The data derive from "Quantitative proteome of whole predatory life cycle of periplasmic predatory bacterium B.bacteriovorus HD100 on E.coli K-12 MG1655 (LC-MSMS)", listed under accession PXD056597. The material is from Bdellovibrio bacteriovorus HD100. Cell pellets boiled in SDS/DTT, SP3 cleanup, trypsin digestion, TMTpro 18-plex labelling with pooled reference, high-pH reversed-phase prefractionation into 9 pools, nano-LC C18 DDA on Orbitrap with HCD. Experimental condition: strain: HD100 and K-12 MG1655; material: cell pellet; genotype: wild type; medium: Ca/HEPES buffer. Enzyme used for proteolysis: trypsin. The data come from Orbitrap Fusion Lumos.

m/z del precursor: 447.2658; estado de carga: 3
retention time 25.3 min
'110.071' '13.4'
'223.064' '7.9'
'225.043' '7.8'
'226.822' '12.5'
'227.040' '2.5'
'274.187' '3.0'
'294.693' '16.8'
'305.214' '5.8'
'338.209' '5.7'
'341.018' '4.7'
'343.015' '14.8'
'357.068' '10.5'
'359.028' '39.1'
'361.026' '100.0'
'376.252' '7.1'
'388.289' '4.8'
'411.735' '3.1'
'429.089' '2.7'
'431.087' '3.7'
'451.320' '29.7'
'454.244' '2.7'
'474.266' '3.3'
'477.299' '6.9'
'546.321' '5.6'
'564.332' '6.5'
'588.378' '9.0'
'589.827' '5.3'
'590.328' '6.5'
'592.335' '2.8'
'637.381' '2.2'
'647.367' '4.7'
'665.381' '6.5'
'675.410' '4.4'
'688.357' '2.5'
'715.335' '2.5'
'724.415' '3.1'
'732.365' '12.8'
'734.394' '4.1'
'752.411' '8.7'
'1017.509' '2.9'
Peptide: (tmtpro)-ATSTSHK(tmtpro) - 99%
Modifications: a TMTpro tag on the N-terminus and a TMTpro tag on K7; Calculated mass: 1338.7753 Da; Intensity explained: 35%; Bonds covered: 6 of 6; Protein's organism: Bdellovibrio bacteriovorus; Measured neutral mass: 1338.776 Da; Order taken from the database: none
Peaks accounted for: [(451.320, "y1"), (588.378, "y2"), (294.693, "y2++"), (675.410, "y3"), (338.209, "y3++"), (376.252, "b1"), (477.299, "b2"), (564.332, "b3"), (665.381, "b4"), (752.411, "b5"), (546.321, "b3-H2O"), (647.367, "b4-H2O"), (734.394, "b5-H2O"), (637.381, "a4"), (724.415, "a5"), (110.071, "imm H"), (305.214, "tag ion")]